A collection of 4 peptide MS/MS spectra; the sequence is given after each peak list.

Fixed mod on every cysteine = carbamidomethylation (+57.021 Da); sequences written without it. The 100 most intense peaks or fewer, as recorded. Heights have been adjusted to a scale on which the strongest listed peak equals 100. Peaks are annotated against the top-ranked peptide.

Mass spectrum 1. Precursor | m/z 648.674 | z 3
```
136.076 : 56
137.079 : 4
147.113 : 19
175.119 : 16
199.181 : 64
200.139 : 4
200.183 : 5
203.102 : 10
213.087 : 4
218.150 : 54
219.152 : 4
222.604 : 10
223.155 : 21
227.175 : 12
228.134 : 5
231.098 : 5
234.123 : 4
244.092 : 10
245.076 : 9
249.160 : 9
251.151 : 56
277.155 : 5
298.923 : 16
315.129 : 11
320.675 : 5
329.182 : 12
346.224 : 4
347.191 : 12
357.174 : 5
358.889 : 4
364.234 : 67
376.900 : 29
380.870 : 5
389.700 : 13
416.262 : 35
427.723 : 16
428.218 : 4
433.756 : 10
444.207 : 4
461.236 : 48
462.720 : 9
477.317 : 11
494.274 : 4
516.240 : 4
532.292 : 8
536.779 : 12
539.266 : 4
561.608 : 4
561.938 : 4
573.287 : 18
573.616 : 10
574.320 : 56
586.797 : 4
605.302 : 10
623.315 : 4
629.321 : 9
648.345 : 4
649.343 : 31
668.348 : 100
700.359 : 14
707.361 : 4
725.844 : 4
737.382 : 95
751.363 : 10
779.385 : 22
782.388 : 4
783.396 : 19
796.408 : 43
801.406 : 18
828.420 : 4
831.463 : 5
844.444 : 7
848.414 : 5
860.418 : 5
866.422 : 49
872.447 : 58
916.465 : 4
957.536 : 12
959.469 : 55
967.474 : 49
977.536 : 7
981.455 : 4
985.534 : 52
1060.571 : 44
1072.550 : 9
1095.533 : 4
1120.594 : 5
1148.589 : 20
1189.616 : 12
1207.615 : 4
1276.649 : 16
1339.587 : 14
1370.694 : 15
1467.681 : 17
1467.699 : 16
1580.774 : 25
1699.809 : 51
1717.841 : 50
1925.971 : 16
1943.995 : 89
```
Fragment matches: 147.11 is y1 +K | 218.15 is y2 +A | 347.19 is y3 +E | 461.24 is y4 +N | 574.32 is y5 +L | 737.38 is y6 +Y | 866.42 is y7 +E | 967.47 is y8 +T | 1095.53 is y9 +Q | 1339.59 is y11 +DE | 1467.70 is y12 +K | 1580.77 is y13 +L | 1717.84 is y14 +H | 573.29 is y14^3 | 227.18 is b2 +IL | 364.23 is b3 +H | 477.32 is b4 +L | 977.54 is b8 | 1207.62 is b10 +TE | 1370.69 is b11 +Y | 200.14 is y2-18 | 329.18 is y3-18 | 444.21 is y4-17 | 222.60 is y4-17^2 | 848.41 is y7-18 | 539.27 is y9-18^2 | 725.84 is y12-17^2 | 782.39 is y13-17^2 | 1699.81 is y14-18 | 346.22 is b3-18 | 831.46 is b7-18 | 1060.57 is b9-18 | 1189.62 is b10-18 | 199.18 is a2 | 1944.00 is precursor | 203.10 is TE-28 internal | 213.09 is TE-18 internal | 223.16 is LH-28 internal | 228.13 is LN internal | 231.10 is TE internal | 244.09 is NE internal | 245.08 is DE internal | 249.16 is YL-28 internal | 251.15 is LH internal | 277.16 is YL internal | 315.13 is NEA internal | 357.17 is LNE internal | 494.27 is HLKD internal | 136.08 is imm Y | 137.08 is imm Y isotope | 200.18 is a2 isotope | 219.15 is y2 isotope
Best hit: ILHLKDEQTEYLNEAK
Posterior probability: 0.99
Other candidates: -
Backbone bonds with an ion: 13 of 15; Peptide ends: one end was not made by the enzyme

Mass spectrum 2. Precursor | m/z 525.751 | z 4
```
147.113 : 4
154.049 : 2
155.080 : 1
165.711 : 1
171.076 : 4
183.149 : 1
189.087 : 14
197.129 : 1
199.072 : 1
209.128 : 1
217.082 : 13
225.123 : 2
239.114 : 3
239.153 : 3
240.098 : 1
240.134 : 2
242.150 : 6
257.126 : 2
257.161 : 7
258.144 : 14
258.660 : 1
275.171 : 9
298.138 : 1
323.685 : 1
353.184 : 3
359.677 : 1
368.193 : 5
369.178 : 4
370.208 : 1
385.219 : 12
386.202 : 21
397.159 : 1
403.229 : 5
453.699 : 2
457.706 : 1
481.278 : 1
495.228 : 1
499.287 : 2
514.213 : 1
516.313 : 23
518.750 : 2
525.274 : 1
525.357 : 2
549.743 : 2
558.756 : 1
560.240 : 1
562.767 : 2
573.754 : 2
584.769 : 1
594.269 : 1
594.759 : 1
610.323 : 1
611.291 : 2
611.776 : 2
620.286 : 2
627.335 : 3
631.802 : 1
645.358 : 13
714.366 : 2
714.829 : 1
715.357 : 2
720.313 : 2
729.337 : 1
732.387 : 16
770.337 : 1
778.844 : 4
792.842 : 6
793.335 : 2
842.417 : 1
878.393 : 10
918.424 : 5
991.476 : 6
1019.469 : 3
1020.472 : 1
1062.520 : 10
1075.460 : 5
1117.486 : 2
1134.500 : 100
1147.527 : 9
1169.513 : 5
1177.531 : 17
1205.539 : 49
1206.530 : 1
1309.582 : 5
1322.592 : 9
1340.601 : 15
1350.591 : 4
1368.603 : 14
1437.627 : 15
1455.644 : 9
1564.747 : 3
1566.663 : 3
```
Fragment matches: 147.11 is y1 +K | 275.17 is y2 +Q | 403.23 is y3 +Q | 516.31 is y4 +L | 258.66 is y4^2 | 645.36 is y5 +E | 732.39 is y6 +S | 560.24 is y9^2 +D(ca)AY | 842.42 is y14^2 | 217.08 is b2 +SE | 514.21 is b5 +AEP | 1134.50 is b10 | 1205.54 is b11 +A | 1368.60 is b12 +Y | 1455.64 is b13 +S | 257.16 is y2-18 | 258.14 is y2-17 | 385.22 is y3-18 | 386.20 is y3-17 | 499.29 is y4-17 | 715.36 is y6-17 | 199.07 is b2-18 | 1117.49 is b10-17 | 1350.59 is b12-18 | 1437.63 is b13-18 | 1566.66 is b14-18 | 189.09 is a2 | 1340.60 is a12 | 242.15 is LQ internal | 257.13 is QQ internal | 298.14 is AEP internal | 370.21 is LQQ internal
Best hit: SEAEPLQLIDAYSELQQK and a calcium ion in place of two protons (+37.947 Da), position not fixed by the fragments
Posterior probability: 0.90
Other candidates: -

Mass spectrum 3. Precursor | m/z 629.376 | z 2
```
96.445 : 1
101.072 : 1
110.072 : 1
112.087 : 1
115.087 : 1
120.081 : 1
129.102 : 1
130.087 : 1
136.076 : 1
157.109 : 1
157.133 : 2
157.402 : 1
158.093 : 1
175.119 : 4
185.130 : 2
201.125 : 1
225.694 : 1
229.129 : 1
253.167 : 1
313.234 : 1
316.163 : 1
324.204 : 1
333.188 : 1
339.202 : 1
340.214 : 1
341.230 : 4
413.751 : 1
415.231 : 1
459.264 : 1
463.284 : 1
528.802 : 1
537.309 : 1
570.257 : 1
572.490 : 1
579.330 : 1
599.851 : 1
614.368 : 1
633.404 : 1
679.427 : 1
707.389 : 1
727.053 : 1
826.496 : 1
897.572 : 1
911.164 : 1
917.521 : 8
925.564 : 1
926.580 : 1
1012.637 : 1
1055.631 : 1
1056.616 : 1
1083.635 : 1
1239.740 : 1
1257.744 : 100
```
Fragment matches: 175.12 is y1 +R | 333.19 is y3 +SA | 579.33 is y5 +FV | 707.39 is y6 +Q | 917.52 is y8 +PL | 459.26 is y8^2 | 537.31 is y9^2 +R | 185.13 is b2 +AL | 341.23 is b3 +R | 679.43 is b6 +PLQ | 340.21 is b6^2 | 826.50 is b7 +F | 413.75 is b7^2 | 925.56 is b8 +V | 463.28 is b8^2 | 1083.64 is b10 +SA | 157.11 is y1-18 | 158.09 is y1-17 | 229.13 is y2-17 | 316.16 is y3-17 | 415.23 is y4-17 | 528.80 is y9-17^2 | 324.20 is b3-17 | 157.13 is a2 | 313.23 is a3 | 897.57 is a8 | 1055.63 is a10 | 1257.74 is precursor | 101.07 is imm Q | 112.09 is imm R-17 | 120.08 is imm F
Best hit: ALRPLQFVSAR
Posterior probability: 0.90
Other candidates: -
Backbone bonds with an ion: 7 of 10; Peptide ends: one end was not made by the enzyme

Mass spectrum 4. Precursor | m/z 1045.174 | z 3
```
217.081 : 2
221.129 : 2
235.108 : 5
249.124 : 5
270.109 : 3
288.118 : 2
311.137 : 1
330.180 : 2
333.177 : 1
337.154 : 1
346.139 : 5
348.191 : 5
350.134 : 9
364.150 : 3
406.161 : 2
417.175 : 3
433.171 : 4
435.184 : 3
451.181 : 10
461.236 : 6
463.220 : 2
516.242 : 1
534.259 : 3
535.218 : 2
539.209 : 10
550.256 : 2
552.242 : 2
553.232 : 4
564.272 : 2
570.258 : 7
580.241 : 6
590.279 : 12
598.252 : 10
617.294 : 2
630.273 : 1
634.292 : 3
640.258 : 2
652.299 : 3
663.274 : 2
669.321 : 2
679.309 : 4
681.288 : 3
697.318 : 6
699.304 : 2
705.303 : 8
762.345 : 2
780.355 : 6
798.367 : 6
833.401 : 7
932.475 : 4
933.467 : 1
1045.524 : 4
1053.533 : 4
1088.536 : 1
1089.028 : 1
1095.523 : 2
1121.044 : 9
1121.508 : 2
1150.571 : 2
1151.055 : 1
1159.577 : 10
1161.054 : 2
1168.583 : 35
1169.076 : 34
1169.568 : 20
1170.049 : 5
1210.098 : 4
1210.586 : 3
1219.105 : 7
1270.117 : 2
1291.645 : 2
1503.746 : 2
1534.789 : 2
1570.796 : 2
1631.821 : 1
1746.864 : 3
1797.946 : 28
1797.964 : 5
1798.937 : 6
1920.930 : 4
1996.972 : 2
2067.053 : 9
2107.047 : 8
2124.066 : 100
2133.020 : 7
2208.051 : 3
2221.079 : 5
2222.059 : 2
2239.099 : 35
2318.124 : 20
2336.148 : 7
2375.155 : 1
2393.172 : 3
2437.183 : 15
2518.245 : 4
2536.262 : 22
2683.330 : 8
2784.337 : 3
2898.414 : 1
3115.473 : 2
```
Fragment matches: 333.18 is y3 +EGK | 461.24 is y5 +GA | 590.28 is y6 +E | 705.30 is y7 +D | 833.40 is y8 +K | 932.48 is y9 +V | 1570.80 is y15 | 1797.95 is y17 +AR | 2067.05 is y20 +PGD | 2124.07 is y21 +G | 2239.10 is y22 +N(deam) | 2336.15 is y23 +P | 1168.58 is y23^2 | 2437.18 is y24 +T | 1219.11 is y24^2 | 2536.26 is y25 +V | 2683.33 is y26 +F | 235.11 is b2 +YA | 350.13 is b3 +D | 451.18 is b4 +T | 598.25 is b5 +F | 697.32 is b6 +V | 798.37 is b7 +T | 1151.06 is b22^2 | 2107.05 is y21-17 | 1053.53 is y21-18^2 | 2221.08 is y22-18 | 2318.12 is y23-18 | 1159.58 is y23-18^2 | 1210.10 is y24-18^2 | 2518.25 is y25-18 | 433.17 is b4-18 | 580.24 is b5-18 | 679.31 is b6-18 | 780.36 is b7-18 | 570.26 is a5 | 669.32 is a6 | 217.08 is DT internal | 221.13 is TF-28 internal | 249.12 is TF internal | 270.11 is PN(deam)G internal | 288.12 is ADT internal | 330.18 is TFV-18 internal | 346.14 is DTF-18 internal | 348.19 is TFV internal | 364.15 is DTF internal | 463.22 is DTFV internal | 539.21 is PN(deam)GPGD internal | 1169.08 is y23^2 isotope | 1169.57 is y23^2 2nd isotope | 1798.94 is y17 isotope
Best hit: YADTFVTPN(deam)GPGDARPTAQQIVKDEGAEGK
Posterior probability: 0.95
Other candidates: -
Backbone bonds with an ion: 17 of 29

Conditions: Sample source (organism): Verticillium dahliae JR2. For digestion, trypsin was used. The spectra were recorded on Q Exactive HF. Fragment m/z values are singly charged equivalents where a charge could be assigned, and as recorded otherwise.